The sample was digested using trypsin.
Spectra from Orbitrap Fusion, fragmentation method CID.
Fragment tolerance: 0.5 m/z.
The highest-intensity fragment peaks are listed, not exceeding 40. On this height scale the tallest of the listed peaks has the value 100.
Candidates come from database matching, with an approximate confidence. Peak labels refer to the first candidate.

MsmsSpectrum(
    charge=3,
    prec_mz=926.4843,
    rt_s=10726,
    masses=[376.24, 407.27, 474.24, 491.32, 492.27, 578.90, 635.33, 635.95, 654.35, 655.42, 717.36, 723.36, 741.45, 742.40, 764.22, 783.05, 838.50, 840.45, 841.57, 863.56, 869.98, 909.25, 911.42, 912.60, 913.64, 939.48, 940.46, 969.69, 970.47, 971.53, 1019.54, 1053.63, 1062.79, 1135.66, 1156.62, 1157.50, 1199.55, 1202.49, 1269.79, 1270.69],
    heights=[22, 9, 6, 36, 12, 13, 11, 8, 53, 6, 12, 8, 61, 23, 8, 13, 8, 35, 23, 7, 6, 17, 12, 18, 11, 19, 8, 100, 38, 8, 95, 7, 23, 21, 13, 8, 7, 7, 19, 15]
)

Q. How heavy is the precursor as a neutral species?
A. In daltons, 2776.431, from (m/z − 1.00728) × 3.

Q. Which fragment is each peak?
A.
y(1): 376.24
y(2): 491.32
y(3): 654.35
y(4): 741.45
y(5): 840.45
y(6): 939.48
b(5)^2: 407.27
b(6): 912.60
b(8): 1156.62
b(8)^2: 578.90
b(9): 1269.79
b(9)^2: 635.33
b(10)^2: 717.36
b(12)^2: 838.50
b(14)^2: 969.69
b(16)^2: 1062.79
y(4)-H2O: 723.36
b(16)-H2O^2: 1053.63
b(13)-H2O^2 or b(13)-NH3^2: 911.42
y(2) iso1: 492.27
y(3) iso1: 655.42
y(4) iso1: 742.40
y(5) iso1: 841.57
b(6) iso1: 913.64
y(6) iso1: 940.46
b(8) iso1: 1157.50
b(9) iso1: 1270.69

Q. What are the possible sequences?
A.
#1 (tmt)-PFPELVDELYDQYVVSYDK(tmt)	0.99